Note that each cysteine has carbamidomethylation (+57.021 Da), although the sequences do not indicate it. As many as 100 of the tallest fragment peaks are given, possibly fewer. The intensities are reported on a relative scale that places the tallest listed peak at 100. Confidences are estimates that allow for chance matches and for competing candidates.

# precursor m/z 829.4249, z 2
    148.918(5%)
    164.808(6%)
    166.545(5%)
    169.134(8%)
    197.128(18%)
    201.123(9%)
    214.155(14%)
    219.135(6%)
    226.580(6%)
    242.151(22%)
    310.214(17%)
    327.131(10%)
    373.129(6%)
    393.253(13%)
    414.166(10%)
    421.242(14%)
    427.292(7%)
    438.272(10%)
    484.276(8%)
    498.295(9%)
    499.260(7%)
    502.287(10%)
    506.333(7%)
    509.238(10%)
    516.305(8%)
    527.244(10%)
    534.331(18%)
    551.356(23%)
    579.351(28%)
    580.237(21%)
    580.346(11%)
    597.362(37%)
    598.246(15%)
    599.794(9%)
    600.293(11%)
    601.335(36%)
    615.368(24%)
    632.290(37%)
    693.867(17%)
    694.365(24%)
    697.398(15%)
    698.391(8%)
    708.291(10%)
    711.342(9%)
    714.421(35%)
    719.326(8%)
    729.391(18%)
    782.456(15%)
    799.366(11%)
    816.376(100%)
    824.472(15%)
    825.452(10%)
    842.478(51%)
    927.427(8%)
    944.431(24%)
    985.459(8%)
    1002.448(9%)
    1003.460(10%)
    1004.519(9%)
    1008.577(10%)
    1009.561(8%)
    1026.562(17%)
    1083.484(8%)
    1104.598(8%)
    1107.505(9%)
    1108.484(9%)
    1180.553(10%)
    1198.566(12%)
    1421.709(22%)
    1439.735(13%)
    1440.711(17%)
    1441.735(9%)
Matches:
#1 QLPVIYQPSPDNSIS: 99%
Share of listed intensity explained: 55% | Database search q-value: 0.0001 | Source protein: Periplasmic oligopeptide-binding protein (oppA, A0A0D8FXN5) | Organism: Ferrimicrobium acidiphilum | Order taken from the database: Q1-L2, P3-V4, P10-S13, I14-S15
Identified fragments: 169.134 (int. PV-CO) | 197.128 (int. PV) | 201.123 (y2-H2O) | 214.155 (a2) | 219.135 (y2) | 242.151 (b2) | 310.214 (int. LPV) | 327.131 (int. PDN) | 414.166 (int. SPDN) | 421.242 (b4-NH3) | 438.272 (b4) | 527.244 (int. PDNSI) | 534.331 (b5-NH3) | 551.356 (b5) | 598.246 (int. PSPDNS) | 601.335 (int. PVIYQ) | 632.290 (y6) | 697.398 (b6-NH3) | 698.391 (int. PVIYQP) | 714.421 (b6) | 719.326 (y7) | 816.376 (y8) | 824.472 (b7-H2O) | 825.452 (b7-NH3) | 842.478 (b7) | 944.431 (y9) | 1026.562 (b9) | 1107.505 (y10) | 1421.709 (b13-H2O) | 1439.735 (b13)

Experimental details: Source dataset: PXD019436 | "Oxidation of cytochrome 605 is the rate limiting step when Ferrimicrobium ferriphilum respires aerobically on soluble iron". This sample is of Ferrimicrobium acidiphilum DSM 19497 origin. Recorded for this sample: strain: DSM 19497; material: cells. For digestion, trypsin was used. Fragmentation by HCD; spectra measured on Orbitrap Fusion.